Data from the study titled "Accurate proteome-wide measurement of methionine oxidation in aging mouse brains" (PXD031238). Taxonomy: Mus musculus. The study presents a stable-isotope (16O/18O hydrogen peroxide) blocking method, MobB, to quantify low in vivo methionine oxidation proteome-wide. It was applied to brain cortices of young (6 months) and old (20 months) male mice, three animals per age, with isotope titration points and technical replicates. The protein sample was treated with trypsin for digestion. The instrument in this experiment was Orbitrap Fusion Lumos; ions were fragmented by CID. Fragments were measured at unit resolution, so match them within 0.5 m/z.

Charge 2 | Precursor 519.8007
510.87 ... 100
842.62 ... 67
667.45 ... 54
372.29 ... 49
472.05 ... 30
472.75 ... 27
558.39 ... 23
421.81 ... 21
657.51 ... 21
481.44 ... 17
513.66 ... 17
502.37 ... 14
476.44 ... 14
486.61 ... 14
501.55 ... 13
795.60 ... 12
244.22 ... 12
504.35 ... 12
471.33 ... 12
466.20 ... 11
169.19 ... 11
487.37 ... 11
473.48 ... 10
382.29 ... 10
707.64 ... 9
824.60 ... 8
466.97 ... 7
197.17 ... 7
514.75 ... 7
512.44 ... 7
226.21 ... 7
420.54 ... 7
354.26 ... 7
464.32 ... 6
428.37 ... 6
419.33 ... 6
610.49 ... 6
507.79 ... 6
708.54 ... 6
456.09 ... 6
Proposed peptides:
#1 PVGQVADKPK [0.99]
PTMs: none
Chemical formula: C46H79N13O14
Theoretical neutral mass: 1037.5869 Da
Precursor error: -0.1 ppm
Protein match: Reticulon-1 (Rtn1, Q8K0T0)
Protein positions: 376-385
Protein's organism: Mus musculus
Measured neutral mass: 1037.587 Da
Assigned peaks:
169.19 a2
197.17 b2
244.22 y2
372.29 y3
382.29 b4
421.81 y8^2+
464.32 b5-17
471.33 y9^2+
481.44 b5
487.37 y4
510.87 p-18^2+
558.39 y5
657.51 y6
667.45 b7
795.60 b8
824.60 y8-18
842.62 y8